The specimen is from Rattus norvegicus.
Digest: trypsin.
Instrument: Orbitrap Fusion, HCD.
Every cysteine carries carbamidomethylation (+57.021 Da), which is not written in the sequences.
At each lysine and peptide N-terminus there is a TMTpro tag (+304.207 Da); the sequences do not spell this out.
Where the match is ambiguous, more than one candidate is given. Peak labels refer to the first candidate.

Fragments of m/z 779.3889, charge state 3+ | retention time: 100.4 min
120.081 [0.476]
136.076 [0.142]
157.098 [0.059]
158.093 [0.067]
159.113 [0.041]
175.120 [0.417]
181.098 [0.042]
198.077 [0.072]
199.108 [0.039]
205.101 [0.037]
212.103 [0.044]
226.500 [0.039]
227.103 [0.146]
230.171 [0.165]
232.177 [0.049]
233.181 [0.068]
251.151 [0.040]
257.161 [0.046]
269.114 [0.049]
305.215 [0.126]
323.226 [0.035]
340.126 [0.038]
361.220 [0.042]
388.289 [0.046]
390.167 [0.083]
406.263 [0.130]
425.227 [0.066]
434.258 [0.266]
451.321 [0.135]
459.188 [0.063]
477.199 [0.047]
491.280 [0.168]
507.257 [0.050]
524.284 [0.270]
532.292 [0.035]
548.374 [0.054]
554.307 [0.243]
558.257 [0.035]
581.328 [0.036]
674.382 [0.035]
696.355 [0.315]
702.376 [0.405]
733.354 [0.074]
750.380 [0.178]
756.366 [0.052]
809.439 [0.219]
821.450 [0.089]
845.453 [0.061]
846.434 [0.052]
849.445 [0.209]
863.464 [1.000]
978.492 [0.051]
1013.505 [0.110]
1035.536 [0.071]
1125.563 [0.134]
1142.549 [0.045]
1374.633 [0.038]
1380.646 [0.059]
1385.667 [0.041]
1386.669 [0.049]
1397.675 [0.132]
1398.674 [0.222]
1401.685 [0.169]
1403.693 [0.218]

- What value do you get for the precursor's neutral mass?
  Result 2335.145 Da; calc: (m/z − 1.00728) × 3.

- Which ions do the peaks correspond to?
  {"175.120": "y1", "554.307": "y4", "756.366": "y6", "1013.505": "y9", "507.257": "y9 2+", "1142.549": "y10", "1374.633": "y12", "434.258": "b1", "491.280": "b2", "702.376": "b4", "849.445": "b5", "158.093": "y1-NH3", "406.263": "a1", "674.382": "a4", "821.450": "a5", "340.126": "internal SDH", "120.081": "imm(F)", "305.215": "intact tag"}

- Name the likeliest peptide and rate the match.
  1) EGPNFITMEGTVSDHIER | very strong

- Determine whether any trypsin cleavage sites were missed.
  No, none.